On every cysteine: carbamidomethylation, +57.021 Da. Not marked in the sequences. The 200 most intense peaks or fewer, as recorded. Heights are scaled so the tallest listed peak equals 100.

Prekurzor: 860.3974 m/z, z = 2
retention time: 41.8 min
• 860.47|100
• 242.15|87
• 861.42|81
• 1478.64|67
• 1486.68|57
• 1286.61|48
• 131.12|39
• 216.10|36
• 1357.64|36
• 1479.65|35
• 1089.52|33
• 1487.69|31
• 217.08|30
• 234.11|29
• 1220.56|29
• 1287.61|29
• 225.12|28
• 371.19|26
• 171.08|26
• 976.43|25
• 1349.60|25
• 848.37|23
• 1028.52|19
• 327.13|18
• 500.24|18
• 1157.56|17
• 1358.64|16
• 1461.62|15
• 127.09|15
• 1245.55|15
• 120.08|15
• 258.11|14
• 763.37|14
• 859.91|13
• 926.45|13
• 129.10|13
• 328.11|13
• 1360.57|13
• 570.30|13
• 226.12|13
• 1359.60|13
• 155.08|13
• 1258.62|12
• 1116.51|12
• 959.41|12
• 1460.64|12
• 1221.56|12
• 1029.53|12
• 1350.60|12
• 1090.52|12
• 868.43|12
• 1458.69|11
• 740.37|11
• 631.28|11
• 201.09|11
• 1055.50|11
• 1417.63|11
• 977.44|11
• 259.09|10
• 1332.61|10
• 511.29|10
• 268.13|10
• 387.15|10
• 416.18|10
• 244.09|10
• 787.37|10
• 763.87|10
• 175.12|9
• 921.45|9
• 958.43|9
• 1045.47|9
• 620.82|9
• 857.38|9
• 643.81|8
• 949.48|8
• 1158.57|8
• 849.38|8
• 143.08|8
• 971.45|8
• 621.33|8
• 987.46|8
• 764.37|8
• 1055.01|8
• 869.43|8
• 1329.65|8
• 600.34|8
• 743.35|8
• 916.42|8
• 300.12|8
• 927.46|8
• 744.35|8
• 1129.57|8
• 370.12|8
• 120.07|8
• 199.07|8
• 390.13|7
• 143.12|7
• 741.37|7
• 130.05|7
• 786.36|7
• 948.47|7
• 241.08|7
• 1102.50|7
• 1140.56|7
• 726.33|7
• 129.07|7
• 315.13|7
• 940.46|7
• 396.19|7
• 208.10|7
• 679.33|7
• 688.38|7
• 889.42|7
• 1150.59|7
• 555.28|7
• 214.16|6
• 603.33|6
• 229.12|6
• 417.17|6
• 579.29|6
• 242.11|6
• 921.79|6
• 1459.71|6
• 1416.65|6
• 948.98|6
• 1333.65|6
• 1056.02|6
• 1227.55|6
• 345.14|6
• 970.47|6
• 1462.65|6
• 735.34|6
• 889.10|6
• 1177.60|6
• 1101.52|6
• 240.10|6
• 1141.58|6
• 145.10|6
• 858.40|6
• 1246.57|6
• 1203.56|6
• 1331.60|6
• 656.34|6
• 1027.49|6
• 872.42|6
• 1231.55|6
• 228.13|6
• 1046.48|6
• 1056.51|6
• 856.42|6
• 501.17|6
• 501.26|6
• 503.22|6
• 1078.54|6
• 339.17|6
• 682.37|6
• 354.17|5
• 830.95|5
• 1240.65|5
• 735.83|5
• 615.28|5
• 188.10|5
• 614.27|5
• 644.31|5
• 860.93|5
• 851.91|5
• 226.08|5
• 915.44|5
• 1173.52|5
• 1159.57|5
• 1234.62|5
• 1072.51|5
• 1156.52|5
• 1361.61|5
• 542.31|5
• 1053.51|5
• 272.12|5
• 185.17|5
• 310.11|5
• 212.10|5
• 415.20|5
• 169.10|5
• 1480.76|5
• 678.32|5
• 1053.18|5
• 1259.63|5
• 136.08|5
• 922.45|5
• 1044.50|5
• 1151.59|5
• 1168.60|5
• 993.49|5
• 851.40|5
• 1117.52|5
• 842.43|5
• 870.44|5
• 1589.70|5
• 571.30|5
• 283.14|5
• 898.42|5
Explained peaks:
120.07,y1
234.11,y2
848.37,y7
976.43,y8
1089.52,y9
1220.56,y10
1349.60,y11
1478.64,y12
242.15,b2
371.19,b3
500.24,b4
631.28,b5
872.42,b7
1028.52,b8
1157.56,b9
579.29,b9^2
1286.61,b10
643.81,b10^2
1357.64,b11
679.33,b11^2
1486.68,b12
216.10,y2-H2O
217.08,y2-NH3
345.14,y3-H2O
416.18,y4-H2O
417.17,y4-NH3
958.43,y8-H2O
959.41,y8-NH3
1460.64,y12-H2O
1461.62,y12-NH3
225.12,b2-NH3
354.17,b3-NH3
214.16,a2
1129.57,a9
1329.65,a11
1458.69,a12
201.09,internal-EA
226.08,internal-EN-H2O
240.10,internal-QE-H2O
241.08,internal-EE-H2O
244.09,internal-EN
258.11,internal-QE
259.09,internal-EE
315.13,internal-AEN
387.15,internal-QEE
390.13,internal-EEM
644.31,b10^2 13C
849.38,y7 13C
977.44,y8 13C
1029.53,b8 13C
1090.52,y9 13C
1158.57,b9 13C
1159.57,b9 13C2
1221.56,y10 13C
1287.61,b10 13C
1350.60,y11 13C
1358.64,b11 13C
1479.65,y12 13C
1487.69,b12 13C
Best candidate: LQEEMLQREEAENT - 0.99
Mods: none; Chemical formula: C69H114N20O29S; Calculated mass: 1718.7781 Da; Explained intensity: 46%; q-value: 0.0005; From protein: Vimentin (VIM, P08670); Protein positions: 189-202; Taxon: Homo sapiens; Measured neutral mass: 1718.780 Da; Peptide ends: one end was not made by the enzyme; Residues the ladder does not order: L1-Q2

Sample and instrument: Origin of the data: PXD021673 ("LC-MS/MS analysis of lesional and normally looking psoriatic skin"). Species: Homo sapiens. The proteins were cleaved with trypsin. Fragmentation: HCD; instrument: Q Exactive.